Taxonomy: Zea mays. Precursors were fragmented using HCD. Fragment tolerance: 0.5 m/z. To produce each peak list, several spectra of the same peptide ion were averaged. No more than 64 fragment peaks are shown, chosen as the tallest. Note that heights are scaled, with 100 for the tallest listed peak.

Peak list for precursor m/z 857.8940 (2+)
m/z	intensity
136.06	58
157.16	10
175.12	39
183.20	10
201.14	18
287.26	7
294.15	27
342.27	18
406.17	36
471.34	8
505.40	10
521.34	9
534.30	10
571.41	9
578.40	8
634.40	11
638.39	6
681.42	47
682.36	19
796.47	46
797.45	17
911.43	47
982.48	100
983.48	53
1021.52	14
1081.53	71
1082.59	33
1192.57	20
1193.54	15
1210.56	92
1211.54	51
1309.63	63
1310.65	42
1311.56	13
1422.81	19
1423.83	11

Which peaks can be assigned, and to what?
175.12: y1 +R
534.30: y4 +TEE
681.42: y5 +F
796.47: y6 +D
911.43: y7 +D
982.48: y8 +A
1081.53: y9 +V
1210.56: y10 +E
1309.63: y11 +V
1422.81: y12 +I
406.17: b3 +YEI
505.40: b4 +V
634.40: b5 +E
157.16: y1-H2O
287.26: y2-NH3
1192.57: y10-H2O
682.36: y5 isotope
797.45: y6 isotope
983.48: y8 isotope
1082.59: y9 isotope
1211.54: y10 isotope
1310.65: y11 isotope
1423.83: y12 isotope

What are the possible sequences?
{"YEIVEVADDFTEER": "firm, 99%"}

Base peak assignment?
The peak at m/z 982.48 comes from y8, that is, the last 8 residues (ADDFTEER), charge 1+.

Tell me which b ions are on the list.
b3, b4 and b5.

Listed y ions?
y1, y4, y5, y6, y7, y8, y9, y10, y11 and y12.